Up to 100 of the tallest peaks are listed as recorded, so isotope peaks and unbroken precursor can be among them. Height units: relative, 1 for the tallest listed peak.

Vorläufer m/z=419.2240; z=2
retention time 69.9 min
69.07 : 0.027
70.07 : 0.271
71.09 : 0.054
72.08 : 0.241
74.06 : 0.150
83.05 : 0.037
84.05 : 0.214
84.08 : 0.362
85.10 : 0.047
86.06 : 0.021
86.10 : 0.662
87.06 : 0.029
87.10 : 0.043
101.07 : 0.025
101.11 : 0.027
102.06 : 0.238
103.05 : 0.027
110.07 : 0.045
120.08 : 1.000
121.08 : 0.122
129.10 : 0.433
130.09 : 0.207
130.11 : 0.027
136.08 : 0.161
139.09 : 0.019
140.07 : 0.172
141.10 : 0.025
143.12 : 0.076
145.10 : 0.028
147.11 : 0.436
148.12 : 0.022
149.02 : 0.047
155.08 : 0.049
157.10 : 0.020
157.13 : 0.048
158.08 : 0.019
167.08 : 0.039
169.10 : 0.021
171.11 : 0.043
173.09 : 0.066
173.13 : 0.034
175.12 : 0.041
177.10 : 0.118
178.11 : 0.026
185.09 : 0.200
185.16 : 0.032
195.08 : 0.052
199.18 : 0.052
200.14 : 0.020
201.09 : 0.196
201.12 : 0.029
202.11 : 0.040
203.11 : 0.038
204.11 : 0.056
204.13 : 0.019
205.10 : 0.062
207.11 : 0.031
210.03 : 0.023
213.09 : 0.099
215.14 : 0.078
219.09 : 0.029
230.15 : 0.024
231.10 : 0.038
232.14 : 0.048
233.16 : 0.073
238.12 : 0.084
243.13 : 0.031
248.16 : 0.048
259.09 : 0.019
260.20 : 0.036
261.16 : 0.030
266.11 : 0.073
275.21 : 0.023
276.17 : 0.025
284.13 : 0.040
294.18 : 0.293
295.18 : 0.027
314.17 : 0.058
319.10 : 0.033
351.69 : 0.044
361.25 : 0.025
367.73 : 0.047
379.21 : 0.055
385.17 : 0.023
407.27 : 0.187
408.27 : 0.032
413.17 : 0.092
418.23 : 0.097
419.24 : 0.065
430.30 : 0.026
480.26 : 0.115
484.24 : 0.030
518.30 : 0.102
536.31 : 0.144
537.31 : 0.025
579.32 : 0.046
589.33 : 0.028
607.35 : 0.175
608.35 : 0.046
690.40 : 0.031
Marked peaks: 74.06 (imm(T)), 84.05 (imm(E-H2O)), 84.08 (imm(K-NH3)), 86.10 (imm(L/I)), 87.10 (imm(L/I) 13C), 101.11 (imm(K)), 102.06 (a1), 120.08 (imm(F)), 121.08 (imm(F) 13C), 129.10 (y1-H2O), 130.09 (y1-NH3), 130.11 (y1-H2O 13C), 145.10 (internal TA-CO), 147.11 (y1), 148.12 (y1 13C), 155.08 (internal TA-H2O), 173.09 (internal TA), 201.09 (internal AE), 213.09 (b2-H2O), 215.14 (internal EL-CO), 231.10 (b2), 233.16 (internal LF-CO), 243.13 (internal EL), 261.16 (internal LF), 276.17 (y2-H2O), 284.13 (b3-H2O), 294.18 (y2), 314.17 (internal AEL), 407.27 (y3), 408.27 (y3 13C), 413.17 (b4-H2O), 518.30 (y4-H2O), 536.31 (y4), 537.31 (y4 13C), 589.33 (y5-H2O), 607.35 (y5), 608.35 (y5 13C)
Call: ETAELFK
Certainty: secure
Runners-up: none in contention
Calculated mass: 836.4280 Da
Mass error: +6.5 ppm
Intensity explained: 63%
Bonds covered: 5 of 6
Protein: U3 small nucleolar RNA-associated protein 22 (UTP22, P53254)
Species: Saccharomyces cerevisiae
Observed mass: 836.433 Da
Residues whose order the peaks leave open: E1-T2

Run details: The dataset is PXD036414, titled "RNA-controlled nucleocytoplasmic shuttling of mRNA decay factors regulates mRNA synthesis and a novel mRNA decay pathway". Sample species: Saccharomyces cerevisiae. The sample: treatment: anti-FLAG pull-down (bait Xrn1-FLAG); extract: SDS-PAGE in-gel tryptic digest. The proteins underwent trypsin digestion. The mass spectrometer used was Q Exactive, with HCD as the fragmentation method.